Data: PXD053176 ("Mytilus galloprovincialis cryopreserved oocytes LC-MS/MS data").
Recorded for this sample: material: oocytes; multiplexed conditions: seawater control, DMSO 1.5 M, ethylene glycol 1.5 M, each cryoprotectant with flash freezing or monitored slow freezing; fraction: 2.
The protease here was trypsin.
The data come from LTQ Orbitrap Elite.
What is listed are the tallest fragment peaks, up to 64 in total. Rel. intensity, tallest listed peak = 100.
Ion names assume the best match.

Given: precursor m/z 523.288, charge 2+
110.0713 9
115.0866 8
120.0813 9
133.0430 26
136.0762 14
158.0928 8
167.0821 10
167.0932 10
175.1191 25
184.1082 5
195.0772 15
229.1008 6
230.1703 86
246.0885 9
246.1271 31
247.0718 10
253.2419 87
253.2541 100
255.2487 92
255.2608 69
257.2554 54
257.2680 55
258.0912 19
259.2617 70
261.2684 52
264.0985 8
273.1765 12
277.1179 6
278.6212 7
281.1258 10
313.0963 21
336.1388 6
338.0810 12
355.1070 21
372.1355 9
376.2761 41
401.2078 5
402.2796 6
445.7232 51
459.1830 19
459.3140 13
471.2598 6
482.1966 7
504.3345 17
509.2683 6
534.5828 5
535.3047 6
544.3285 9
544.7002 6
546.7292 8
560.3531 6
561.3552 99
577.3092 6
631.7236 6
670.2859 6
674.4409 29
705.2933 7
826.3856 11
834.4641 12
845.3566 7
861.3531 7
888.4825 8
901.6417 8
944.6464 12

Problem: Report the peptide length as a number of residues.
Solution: Its length is 7 residues.

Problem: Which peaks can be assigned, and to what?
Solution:
376.2761,y1
504.3345,y2
561.3552,y3
674.4409,y4
834.4641,y5
372.1355,b3
544.3285,y3-NH3
195.0772,b2-NH3
355.1070,b3-NH3
184.1082,a2
133.0430,immonium C(cam)
230.1703,intact tag

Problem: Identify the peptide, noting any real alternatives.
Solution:
* NPC[+57.0215]IGQK[+229.1629] [99%]

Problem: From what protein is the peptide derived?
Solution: Integrin beta (MGAL_10B081460, A0A8B6DS00), residues 32 to 38.

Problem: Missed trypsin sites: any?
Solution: Missed cleavages: none.

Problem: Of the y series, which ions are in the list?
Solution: y1, y2, y3, y4 and y5.